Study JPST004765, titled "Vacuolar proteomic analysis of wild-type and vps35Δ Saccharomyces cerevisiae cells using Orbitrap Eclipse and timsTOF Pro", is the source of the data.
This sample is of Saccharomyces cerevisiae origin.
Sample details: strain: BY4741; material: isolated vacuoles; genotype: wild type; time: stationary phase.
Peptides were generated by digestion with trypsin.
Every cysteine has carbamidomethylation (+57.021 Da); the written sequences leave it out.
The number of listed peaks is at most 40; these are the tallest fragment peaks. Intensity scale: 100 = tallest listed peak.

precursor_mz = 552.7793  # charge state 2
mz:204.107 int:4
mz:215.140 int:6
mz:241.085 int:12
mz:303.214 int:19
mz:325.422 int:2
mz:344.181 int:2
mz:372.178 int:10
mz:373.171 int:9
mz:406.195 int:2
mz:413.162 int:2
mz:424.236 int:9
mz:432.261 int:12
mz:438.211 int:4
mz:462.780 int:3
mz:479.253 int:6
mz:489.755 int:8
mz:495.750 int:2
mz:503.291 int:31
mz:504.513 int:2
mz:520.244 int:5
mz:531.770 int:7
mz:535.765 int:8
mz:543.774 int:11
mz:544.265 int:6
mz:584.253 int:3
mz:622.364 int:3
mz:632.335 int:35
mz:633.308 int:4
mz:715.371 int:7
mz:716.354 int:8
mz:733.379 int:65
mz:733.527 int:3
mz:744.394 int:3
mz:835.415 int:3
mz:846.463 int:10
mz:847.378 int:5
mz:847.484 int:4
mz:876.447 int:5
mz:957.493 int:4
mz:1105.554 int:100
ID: [Acetyl]-SELTEAEKR [99%]
Error: -1.6 ppm; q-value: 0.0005; Protein match: Golgi to ER traffic protein 2 (GET2, P40056); Position in protein: 2-10; Taxon: Saccharomyces cerevisiae; Neutral mass: 1103.544 Da
Fragment annotation: 215.140 (internal-LT), 241.085 (b2-H2O), 303.214 (y2), 344.181 (a3), 372.178 (b3), 432.261 (y3), 479.253 (y8-H2O²⁺), 503.291 (y4), 543.774 (parent-H2O²⁺), 544.265 (parent-NH3²⁺), 584.253 (b5-H2O), 632.335 (y5), 715.371 (y6-H2O), 716.354 (y6-NH3), 733.379 (y6), 846.463 (y7), 957.493 (y8-H2O)